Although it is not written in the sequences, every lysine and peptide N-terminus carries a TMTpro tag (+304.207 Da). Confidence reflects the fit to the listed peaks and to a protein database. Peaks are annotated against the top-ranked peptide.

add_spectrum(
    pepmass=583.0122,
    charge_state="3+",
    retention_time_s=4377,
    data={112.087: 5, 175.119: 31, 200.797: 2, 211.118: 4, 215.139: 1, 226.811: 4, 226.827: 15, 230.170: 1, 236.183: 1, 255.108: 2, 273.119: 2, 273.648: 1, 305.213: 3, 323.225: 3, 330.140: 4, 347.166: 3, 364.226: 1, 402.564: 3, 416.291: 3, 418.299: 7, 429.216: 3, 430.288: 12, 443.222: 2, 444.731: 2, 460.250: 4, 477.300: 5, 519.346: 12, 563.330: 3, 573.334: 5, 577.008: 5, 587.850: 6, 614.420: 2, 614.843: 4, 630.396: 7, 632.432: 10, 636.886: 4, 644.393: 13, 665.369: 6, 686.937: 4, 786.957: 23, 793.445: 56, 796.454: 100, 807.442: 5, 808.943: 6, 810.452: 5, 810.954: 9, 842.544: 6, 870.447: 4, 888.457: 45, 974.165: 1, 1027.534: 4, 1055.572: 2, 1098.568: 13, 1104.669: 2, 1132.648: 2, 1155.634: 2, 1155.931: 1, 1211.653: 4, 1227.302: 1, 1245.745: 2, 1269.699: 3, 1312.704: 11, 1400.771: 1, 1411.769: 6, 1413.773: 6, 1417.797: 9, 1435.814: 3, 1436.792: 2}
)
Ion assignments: 112.087 = R-NH3 immonium, 175.119 = y1, 215.139 = int TI, 273.119 = y2-NH3, 305.213 = whole tag, 330.140 = y3-NH3, 347.166 = y3, 418.299 = b1, 429.216 = int PSML, 430.288 = b5^2, 443.222 = y4-NH3, 444.731 = y8^2, 460.250 = y4, 519.346 = b2, 573.334 = y5, 577.008 = precursor-H2O^3, 587.850 = b8^2, 614.420 = b3-H2O, 614.843 = y11^2, 632.432 = b3, 644.393 = b9^2, 665.369 = y12^2, 786.957 = b12^2, 842.544 = b5-NH3, 870.447 = y8-H2O, 888.457 = y8, 1027.534 = y9-NH3, 1098.568 = y10-NH3, 1211.653 = y11-NH3, 1312.704 = y12-NH3
Ranked matches:
#1 LTIARPSMLLGDR: firm, 99%
Molecular formula: C70[13C]7H136N20[15N]2O21S | Explained intensity: 47% | Bonds covered: 8 of 12 | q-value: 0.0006

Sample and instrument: Proteins were cut into peptides with trypsin. The spectra were recorded on Orbitrap Fusion Lumos.